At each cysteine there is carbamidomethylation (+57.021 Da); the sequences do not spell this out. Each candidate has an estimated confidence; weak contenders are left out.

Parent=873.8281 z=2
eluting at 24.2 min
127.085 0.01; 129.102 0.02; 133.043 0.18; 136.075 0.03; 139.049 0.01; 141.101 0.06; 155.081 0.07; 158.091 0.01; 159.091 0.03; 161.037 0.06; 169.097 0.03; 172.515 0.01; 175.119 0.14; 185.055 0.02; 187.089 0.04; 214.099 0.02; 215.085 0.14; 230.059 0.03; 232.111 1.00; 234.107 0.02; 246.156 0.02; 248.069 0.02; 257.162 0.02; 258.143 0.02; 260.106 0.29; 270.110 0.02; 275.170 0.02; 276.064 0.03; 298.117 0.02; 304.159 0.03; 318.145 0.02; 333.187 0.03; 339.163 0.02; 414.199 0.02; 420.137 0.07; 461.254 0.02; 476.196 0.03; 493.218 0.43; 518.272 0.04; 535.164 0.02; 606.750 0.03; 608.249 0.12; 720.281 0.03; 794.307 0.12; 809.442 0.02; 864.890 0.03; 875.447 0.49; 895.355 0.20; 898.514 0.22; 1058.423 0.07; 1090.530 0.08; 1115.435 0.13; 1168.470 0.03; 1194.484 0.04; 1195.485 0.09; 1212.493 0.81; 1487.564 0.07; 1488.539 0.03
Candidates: {"CVCDPGYTGEDCGTR": "very strong, 99%"}
Theoretical neutral mass: 1745.6444 Da; Mass error: -1.5 ppm; Share of listed intensity explained: 70%; Organism: Homo sapiens; Order not shown by the fragments: C1-V2, G9-E10, G13-T14
Explained peaks:
ion	m/z
internal-PG-CO	127.09
a1+	133.04
immonium Y	136.08
internal-PG	155.08
y1-NH3+	158.09
y1+	175.12
a2+	232.11
internal-CD-CO	248.07
b2+	260.11
internal-DPG	270.11
internal-CD	276.06
internal-PGY	318.15
y3+	333.19
b3+	420.14
y4-NH3+	476.20
y4+	493.22
b4+	535.16
y11++	606.75
y5+	608.25
y7+	794.31
y8+	895.36
y9+	1058.42
y10+	1115.44
y11-H2O+	1194.48
y11+	1212.49
y13+	1487.56

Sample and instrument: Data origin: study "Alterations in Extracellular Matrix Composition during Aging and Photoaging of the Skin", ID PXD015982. The sample analysed here came from Homo sapiens. Recorded for this sample: material: skin, hip. The proteins underwent trypsin digestion. The instrument was LTQ Orbitrap Velos.